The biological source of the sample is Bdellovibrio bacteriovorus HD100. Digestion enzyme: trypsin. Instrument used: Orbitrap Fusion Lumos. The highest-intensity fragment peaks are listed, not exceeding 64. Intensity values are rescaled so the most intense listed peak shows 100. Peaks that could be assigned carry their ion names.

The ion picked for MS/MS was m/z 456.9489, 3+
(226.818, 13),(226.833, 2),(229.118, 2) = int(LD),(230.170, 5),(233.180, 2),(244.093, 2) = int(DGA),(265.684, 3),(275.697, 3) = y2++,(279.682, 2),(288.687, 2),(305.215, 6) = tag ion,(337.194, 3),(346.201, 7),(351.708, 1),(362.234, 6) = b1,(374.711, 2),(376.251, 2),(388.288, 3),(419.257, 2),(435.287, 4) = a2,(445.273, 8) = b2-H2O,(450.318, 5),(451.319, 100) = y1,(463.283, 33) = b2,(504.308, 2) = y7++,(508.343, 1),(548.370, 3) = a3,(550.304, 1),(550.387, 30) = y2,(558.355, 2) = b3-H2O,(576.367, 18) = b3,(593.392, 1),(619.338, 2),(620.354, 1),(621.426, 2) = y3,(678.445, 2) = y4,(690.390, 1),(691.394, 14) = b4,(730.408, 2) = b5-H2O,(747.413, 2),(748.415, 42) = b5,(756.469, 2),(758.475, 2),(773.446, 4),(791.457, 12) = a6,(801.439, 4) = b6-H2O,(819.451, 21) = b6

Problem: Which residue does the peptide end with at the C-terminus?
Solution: That is lysine (K).

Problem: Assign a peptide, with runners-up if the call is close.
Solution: (tmtpro)-GTLDGAVK(tmtpro) [very strong]

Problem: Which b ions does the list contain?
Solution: b1, b2, b3, b4, b5 and b6.

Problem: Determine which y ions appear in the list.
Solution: y1, y2, y3, y4 and y7.

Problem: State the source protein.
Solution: Thioredoxin reductase (trxB, Q6MQT7), residues 223 to 230.